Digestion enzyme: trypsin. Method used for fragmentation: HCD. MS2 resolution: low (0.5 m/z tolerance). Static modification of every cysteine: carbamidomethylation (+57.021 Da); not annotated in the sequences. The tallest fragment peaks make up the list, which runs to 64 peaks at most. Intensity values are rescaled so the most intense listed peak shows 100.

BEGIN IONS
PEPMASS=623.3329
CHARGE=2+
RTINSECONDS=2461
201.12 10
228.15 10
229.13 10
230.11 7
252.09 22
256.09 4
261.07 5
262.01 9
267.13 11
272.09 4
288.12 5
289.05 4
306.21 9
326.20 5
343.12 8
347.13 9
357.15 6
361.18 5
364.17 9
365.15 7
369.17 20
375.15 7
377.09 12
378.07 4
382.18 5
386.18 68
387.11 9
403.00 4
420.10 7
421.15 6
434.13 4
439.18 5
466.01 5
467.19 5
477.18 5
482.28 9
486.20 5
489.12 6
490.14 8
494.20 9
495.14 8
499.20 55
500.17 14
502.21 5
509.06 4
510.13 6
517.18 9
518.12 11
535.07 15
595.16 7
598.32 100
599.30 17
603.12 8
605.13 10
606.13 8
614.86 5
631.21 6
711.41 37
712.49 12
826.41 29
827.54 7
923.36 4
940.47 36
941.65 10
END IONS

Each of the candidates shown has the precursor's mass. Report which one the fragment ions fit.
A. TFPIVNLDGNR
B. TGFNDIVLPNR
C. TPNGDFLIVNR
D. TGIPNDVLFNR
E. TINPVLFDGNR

Select B (TGFNDIVLPNR).

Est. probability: 99%
Assignments: 272.09 y2-NH3 | 288.12 b3-H2O | 306.21 b3 | 369.17 y3-NH3 | 386.18 y3 | 387.11 y3 13C | 420.10 b4 | 482.28 y4-NH3 | 499.20 y4 | 500.17 y4 13C | 517.18 b5-H2O | 518.12 b5-NH3 | 535.07 b5 | 598.32 y5 | 599.30 y5 13C | 631.21 b6-NH3 | 711.41 y6 | 712.49 y6 13C | 826.41 y7 | 827.54 y7 13C | 923.36 y8-NH3 | 940.47 y8 | 941.65 y8 13C